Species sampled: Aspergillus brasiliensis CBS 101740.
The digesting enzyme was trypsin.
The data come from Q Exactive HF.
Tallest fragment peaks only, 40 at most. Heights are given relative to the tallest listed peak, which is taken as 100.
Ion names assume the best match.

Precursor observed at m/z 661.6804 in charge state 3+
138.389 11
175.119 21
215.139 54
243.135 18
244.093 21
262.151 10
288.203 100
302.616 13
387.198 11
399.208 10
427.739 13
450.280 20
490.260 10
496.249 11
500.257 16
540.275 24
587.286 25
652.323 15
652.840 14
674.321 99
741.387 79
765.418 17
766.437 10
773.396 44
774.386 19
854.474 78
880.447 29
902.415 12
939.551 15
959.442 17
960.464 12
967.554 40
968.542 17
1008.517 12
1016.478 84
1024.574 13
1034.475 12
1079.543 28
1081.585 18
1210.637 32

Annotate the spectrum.
- 175.119: y1
- 262.151: y2
- 399.208: y3
- 500.257: y4
- 587.286: y5
- 674.321: y6
- 773.396: y7
- 387.198: y7 2+
- 959.442: y9
- 1016.478: y10
- 741.387: b6
- 854.474: b7
- 427.739: b7 2+
- 967.554: b8
- 1024.574: b9
- 1081.585: b10
- 1210.637: b11
- 496.249: b4-NH3
- 215.139: int(EL-CO)
- 243.135: int(EL)
- 244.093: int(GGE)

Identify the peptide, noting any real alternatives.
{"INREVELLGGEVSSTHSR": "99%"}